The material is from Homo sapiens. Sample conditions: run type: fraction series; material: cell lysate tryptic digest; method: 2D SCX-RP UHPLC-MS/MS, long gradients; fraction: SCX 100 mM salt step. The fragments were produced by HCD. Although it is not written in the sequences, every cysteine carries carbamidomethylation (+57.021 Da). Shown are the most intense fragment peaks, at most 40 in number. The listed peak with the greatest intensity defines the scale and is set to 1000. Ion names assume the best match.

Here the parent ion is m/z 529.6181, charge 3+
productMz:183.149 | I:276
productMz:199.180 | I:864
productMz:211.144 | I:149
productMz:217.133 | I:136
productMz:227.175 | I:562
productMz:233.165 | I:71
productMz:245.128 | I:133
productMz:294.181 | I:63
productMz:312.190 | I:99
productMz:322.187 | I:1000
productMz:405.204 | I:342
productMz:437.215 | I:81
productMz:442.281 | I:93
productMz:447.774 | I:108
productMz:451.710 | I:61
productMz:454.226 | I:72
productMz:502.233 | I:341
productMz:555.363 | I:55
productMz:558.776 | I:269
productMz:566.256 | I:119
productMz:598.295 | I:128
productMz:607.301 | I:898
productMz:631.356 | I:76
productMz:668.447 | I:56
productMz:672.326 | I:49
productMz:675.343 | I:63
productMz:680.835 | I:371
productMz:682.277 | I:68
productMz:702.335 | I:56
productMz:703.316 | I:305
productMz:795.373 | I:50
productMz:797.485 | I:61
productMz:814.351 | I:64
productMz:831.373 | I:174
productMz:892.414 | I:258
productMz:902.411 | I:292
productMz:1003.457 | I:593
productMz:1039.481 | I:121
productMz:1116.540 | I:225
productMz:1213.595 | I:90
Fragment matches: 322.187 is y2 | 437.215 is y3 | 566.256 is y4 | 703.316 is y5 | 831.373 is y6 | 902.411 is y7 | 451.710 is y7^2 | 1003.457 is y8 | 502.233 is y8^2 | 1116.540 is y9 | 558.776 is y9^2 | 1213.595 is y10 | 607.301 is y10^2 | 405.204 is y10^3 | 680.835 is y11^2 | 454.226 is y11^3 | 227.175 is b2 | 814.351 is y6-17 | 598.295 is y10-18^2 | 672.326 is y11-17^2 | 199.180 is a2 | 183.149 is internal PL-28 | 211.144 is internal PL | 217.133 is internal FP-28 | 245.128 is internal FP | 294.181 is internal PLT-18 | 312.190 is internal PLT
Candidate: LLFPLTAQHEN(deam)FR (confidence 0.99)
Calculated monoisotopic mass: 1585.8253 Da | Mass error: +4.5 ppm | Share of listed intensity explained: 87% | Bonds covered: 10 of 12 | Protein match: Ubiquitin carboxyl-terminal hydrolase isozyme L1 (UCHL1, P09936) | Location: 51-63 | Protein's organism: Homo sapiens | Order not shown by the fragments: F12-R13